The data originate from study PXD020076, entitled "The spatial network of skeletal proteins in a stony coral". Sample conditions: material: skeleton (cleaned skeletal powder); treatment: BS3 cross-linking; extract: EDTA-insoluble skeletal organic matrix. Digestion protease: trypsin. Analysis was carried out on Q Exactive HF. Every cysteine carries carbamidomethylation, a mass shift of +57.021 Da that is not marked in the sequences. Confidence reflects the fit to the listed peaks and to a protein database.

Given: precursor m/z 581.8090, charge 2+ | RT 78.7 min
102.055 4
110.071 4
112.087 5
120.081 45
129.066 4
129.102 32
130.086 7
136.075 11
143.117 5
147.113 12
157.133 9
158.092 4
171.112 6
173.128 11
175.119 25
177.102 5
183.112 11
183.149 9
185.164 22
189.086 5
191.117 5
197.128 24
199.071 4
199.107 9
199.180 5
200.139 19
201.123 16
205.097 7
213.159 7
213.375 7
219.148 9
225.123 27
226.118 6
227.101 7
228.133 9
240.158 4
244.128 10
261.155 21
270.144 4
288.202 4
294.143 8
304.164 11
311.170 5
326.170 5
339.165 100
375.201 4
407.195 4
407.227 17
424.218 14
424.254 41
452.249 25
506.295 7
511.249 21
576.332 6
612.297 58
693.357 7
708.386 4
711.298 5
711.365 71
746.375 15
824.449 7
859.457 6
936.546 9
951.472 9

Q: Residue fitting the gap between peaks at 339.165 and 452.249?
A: The match is leucine or isoleucine (L/I): gap 113.084, residue mass 113.084.

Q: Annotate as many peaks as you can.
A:
129.102 → y1-H2O
130.086 → y1-NH3
136.075 → Y immonium
147.113 → y1
173.128 → internal-VT-CO
183.112 → internal-VT-H2O
185.164 → internal-IV-CO
189.086 → internal-TS
197.128 → a2
200.139 → internal-LN-CO
201.123 → internal-VT
213.159 → internal-IV
225.123 → b2
228.133 → internal-LN
244.128 → y2-NH3
261.155 → y2
311.170 → a3
339.165 → b3
407.195 → y3-NH3
424.218 → y3
424.254 → a4
452.249 → b4
511.249 → y4
612.297 → y5
693.357 → y6-H2O
711.365 → y6
824.449 → y7

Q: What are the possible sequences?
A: (pyro)-QLNIVTSYNK 99%

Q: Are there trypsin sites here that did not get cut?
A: None.

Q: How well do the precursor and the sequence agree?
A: Error +0.4 ppm vs. calculated m/z 581.8088.